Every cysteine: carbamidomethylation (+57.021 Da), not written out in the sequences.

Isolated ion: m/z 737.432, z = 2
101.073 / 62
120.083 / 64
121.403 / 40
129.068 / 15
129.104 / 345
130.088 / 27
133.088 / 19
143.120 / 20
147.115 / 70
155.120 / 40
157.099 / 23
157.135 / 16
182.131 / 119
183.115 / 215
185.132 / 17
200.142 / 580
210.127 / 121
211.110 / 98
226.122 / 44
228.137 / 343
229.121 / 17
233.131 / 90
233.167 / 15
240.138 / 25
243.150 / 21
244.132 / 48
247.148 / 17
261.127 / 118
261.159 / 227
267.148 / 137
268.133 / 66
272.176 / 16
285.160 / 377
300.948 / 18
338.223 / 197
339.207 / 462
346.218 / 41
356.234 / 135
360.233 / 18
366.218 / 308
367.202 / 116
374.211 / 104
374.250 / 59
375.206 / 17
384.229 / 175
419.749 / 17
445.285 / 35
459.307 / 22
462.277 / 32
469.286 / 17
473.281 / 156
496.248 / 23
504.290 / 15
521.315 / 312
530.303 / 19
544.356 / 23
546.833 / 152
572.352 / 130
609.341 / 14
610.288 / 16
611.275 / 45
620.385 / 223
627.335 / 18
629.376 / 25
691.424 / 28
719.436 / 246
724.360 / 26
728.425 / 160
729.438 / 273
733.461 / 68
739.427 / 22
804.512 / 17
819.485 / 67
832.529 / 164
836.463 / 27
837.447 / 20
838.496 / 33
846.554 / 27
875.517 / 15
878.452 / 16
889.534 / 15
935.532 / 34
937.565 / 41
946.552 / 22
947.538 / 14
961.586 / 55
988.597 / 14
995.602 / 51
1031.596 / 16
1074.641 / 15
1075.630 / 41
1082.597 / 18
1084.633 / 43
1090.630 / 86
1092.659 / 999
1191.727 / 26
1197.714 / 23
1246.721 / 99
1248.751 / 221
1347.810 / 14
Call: QVGVEDLIVFINK
Assignment confidence: 99%
Close rivals: n/a
PTMs: none
Chemical formula: C68H112N16O20
Calculated monoisotopic mass: 1472.8239 Da
Share of listed intensity explained: 49%
Backbone bonds with an ion: 9 of 12
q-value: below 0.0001
Protein: Elongation factor Tu (tuf, A0AAW8R7R3)
Observed mass: 1472.849 Da
Residues the ladder does not order: Q1-V2, F10-I11
Labelled peaks: 147.115 is y1; 261.159 is y2; 521.315 is y4; 620.385 is y5; 846.554 is y7; 961.586 is y8; 1090.630 is y9; 1246.721 is y11; 228.137 is b2; 285.160 is b3; 384.229 is b4; 129.104 is y1-H2O; 130.088 is y1-NH3; 243.150 is y2-H2O; 244.132 is y2-NH3; 356.234 is y3-H2O; 504.290 is y4-NH3; 210.127 is b2-H2O; 211.110 is b2-NH3; 267.148 is b3-H2O; 268.133 is b3-NH3; 366.218 is b4-H2O; 367.202 is b4-NH3; 496.248 is b5-NH3; 610.288 is b6-H2O; 611.275 is b6-NH3; 724.360 is b7-NH3; 836.463 is b8-H2O; 837.447 is b8-NH3; 935.532 is b9-H2O; 1082.597 is b10-H2O; 101.073 is a1; 200.142 is a2; 728.425 is prec-H2O^2; 157.099 is int(VG); 229.121 is int(VE); 247.148 is int(VF); 360.233 is int(IVF); 375.206 is int(FIN); 120.083 is immonium F

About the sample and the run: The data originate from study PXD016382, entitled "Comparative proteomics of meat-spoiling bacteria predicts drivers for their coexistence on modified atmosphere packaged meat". Sample conditions: material: bacterial cells; medium: meat simulation medium; time: exponential growth phase. Protease used: trypsin. Instrument = Q Exactive HF-X; fragmentation = HCD.